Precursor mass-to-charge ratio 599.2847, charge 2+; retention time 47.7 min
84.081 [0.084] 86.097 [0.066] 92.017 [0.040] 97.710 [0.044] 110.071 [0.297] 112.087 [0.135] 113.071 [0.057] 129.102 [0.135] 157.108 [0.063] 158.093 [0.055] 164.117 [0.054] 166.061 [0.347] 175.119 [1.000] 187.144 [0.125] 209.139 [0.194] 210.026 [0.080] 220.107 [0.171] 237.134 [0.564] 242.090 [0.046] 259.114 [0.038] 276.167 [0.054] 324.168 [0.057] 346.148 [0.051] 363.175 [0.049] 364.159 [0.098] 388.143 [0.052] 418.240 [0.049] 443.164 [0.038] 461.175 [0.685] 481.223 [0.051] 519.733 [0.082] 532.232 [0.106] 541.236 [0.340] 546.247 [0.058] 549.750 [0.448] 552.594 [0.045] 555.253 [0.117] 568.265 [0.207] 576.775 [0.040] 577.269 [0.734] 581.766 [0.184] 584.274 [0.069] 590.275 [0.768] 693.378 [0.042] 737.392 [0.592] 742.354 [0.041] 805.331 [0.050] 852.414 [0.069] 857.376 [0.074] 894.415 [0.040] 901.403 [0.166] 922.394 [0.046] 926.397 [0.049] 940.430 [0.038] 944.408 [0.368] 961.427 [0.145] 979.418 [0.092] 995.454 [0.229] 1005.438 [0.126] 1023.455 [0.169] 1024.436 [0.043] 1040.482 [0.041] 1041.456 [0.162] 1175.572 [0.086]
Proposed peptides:
#1 VHSDFTAAATR with a sodium ion in place of a proton (+21.982 Da); the site is not settled (90%)
Neutral mass: 1196.555 Da
Assigned peaks:
- 175.119: y1
- 276.167: y2
- 418.240: y4
- 737.392: y7
- 961.427: y9
- 481.223: y9^2
- 549.750: y10^2
- 237.134: b2
- 324.168: b3
- 461.175: b4
- 922.394: b9
- 1023.455: b10
- 157.108: y1-H2O
- 158.093: y1-NH3
- 857.376: y8-NH3
- 944.408: y9-NH3
- 541.236: y10-NH3^2
- 443.164: b4-H2O
- 346.148: b6-H2O^2
- 1005.438: b10-H2O
- 209.139: a2
- 995.454: a10
- 590.275: p-H2O^2
- 110.071: imm(H)
- 112.087: imm(R-NH3)

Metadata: Species listed for the study: Homo sapiens and Mus musculus. Protease used: trypsin. Source instrument: Q Exactive.